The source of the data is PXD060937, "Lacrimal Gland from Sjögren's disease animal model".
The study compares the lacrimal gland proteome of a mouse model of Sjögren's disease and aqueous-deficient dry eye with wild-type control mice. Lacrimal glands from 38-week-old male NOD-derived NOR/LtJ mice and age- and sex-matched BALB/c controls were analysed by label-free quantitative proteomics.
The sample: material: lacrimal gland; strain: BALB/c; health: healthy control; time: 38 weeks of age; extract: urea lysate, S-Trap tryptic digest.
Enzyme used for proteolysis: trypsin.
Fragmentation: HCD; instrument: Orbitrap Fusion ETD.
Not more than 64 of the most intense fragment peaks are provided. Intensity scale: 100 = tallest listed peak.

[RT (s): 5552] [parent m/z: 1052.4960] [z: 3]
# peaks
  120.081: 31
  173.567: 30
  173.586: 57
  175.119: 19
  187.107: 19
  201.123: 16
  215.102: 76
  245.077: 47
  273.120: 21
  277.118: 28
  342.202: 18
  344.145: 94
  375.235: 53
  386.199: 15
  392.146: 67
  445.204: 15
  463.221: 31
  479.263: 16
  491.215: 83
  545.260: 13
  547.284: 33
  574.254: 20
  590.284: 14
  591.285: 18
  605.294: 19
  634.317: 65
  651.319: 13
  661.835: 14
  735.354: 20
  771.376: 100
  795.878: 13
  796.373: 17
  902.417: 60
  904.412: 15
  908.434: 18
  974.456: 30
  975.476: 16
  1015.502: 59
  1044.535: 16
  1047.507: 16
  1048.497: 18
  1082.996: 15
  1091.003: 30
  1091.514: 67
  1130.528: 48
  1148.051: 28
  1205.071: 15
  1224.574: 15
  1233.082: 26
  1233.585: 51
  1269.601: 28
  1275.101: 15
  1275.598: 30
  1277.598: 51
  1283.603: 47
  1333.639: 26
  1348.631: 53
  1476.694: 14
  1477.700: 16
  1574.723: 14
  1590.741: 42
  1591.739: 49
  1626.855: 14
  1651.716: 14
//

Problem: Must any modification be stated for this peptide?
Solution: None to report.

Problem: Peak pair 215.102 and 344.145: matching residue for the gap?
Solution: The distance between the peaks is 129.043, which fits the residue mass of glutamate (E), 129.043.

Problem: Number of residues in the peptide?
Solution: A total of 28 residues.

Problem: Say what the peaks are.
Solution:
  175.119 y1
  375.235 y3
  547.284 y5
  634.317 y6
  771.376 y7
  902.417 y8
  1015.502 y9
  1130.528 y10
  1277.598 y11
  1348.631 y12
  1476.694 y13
  1590.741 y14
  795.878 y14(2+)
  1047.507 y18(2+)
  1091.003 y19(2+)
  1233.082 y22(2+)
  1283.603 y23(2+)
  215.102 b2
  344.145 b3
  491.215 b4
  590.284 b5
  975.476 b9
  1224.574 y22-17(2+)
  1275.101 y23-17(2+)
  187.107 a2
  463.221 a4
  201.123 int(VT)
  245.077 int(DE)
  273.120 int(TGN)
  277.118 int(EF)
  392.146 int(DEF)
  120.081 immonium F
  796.373 y14(2+) 13C
  1091.514 y19(2+) 13C
  1233.585 y22(2+) 13C
  1275.598 y23-17(2+) 13C
  1477.700 y13 13C
  1591.739 y14 13C

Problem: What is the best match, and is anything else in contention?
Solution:
1. VDEFVTGNLSFDQINQAFDLMHSGDSIR: 0.99

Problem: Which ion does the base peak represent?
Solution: The peak at m/z 771.376 is the ion y7, which here means the last 7 residues (HSGDSIR), charge 1+.